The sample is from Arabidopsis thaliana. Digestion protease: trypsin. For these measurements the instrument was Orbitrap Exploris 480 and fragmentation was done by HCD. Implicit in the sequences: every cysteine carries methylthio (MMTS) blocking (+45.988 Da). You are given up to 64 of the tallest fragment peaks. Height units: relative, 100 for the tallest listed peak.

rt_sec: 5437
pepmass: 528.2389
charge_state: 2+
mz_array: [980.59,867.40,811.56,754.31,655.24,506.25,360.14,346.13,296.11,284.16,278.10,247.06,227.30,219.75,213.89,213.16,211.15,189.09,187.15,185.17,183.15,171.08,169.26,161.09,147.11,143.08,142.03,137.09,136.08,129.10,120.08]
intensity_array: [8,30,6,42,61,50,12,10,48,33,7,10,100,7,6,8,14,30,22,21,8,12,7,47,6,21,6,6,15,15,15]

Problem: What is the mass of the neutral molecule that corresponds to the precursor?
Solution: First m/z − 1.00728, then × 2: 1054.463 Da.

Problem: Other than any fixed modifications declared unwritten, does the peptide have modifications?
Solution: None to report.

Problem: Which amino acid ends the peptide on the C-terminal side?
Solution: Lysine, i.e. K.

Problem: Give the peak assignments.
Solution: [(147.11, "y1"), (296.11, "y2"), (506.25, "y4"), (655.24, "y5"), (754.31, "y6"), (867.40, "y7"), (189.09, "b2"), (129.10, "y1-H2O"), (278.10, "y2-H2O"), (171.08, "b2-H2O"), (284.16, "b3-H2O"), (161.09, "a2"), (183.15, "internal PI-CO"), (185.17, "internal LV-CO"), (211.15, "internal PI"), (213.16, "internal LV"), (247.06, "internal CP"), (346.13, "internal VCP"), (360.14, "internal CPI")]

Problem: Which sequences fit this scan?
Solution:
#1 STLVCPICK, confident, 99%